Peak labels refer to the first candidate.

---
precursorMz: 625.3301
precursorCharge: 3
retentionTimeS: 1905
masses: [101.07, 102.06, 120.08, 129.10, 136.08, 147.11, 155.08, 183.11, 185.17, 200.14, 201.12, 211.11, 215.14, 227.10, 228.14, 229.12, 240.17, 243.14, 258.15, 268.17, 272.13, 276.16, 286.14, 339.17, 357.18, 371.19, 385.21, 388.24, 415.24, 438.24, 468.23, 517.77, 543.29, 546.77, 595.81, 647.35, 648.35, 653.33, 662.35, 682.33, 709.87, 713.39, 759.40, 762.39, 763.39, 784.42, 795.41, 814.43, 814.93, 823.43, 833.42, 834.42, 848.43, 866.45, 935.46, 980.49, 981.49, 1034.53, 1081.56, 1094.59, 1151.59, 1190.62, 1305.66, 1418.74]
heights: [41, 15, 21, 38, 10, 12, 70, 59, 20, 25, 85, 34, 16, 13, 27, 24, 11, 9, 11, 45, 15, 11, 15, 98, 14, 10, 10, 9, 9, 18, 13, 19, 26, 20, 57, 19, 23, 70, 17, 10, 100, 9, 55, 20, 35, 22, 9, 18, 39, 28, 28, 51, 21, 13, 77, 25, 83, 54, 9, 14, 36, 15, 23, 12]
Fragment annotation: 147.11 -> y1+, 276.16 -> y2+, 662.35 -> y5+, 848.43 -> y6+, 935.46 -> y7+, 468.23 -> y7++, 1034.53 -> y8+, 517.77 -> y8++, 1190.62 -> y10+, 595.81 -> y10++, 1305.66 -> y11+, 653.33 -> y11++, 1418.74 -> y12+, 709.87 -> y12++, 759.40 -> y13++, 823.43 -> y14++, 229.12 -> b2+, 357.18 -> b3+, 129.10 -> y1-H2O+, 258.15 -> y2-H2O+, 543.29 -> y4-H2O+, 814.43 -> y14-H2O++, 814.93 -> y14-NH3++, 211.11 -> b2-H2O+, 339.17 -> b3-H2O+, 438.24 -> b4-H2O+, 102.06 -> a1+, 201.12 -> a2+, 200.14 -> int VQ-CO, 228.14 -> int VQ, 272.13 -> int DGV, 286.14 -> int IDG, 371.19 -> int DGVV, 385.21 -> int VIDG, 101.07 -> imm(Q)
Peptide: EVQVIDGVVSWTREEK
P(correct): 0.99
Alternative assignments: none
Molecular formula: C82H132N22O28; From protein: Uncharacterized protein (GFC01_11820, A0A6N7IS86); Order taken from the database: E1-V2, G7-V8, T12-E14

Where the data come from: Sample origin: Desulfofundulus sp. TPOSR. Conditions of this sample: strain: TPOSR (DSM 110707); genome: GCF_011393055.1; material: cells; treatment: lactate (20 mM) as electron donor; time: mid-exponential phase. Digest: trypsin. Precursors were fragmented using HCD; instrument: Orbitrap Exploris 480.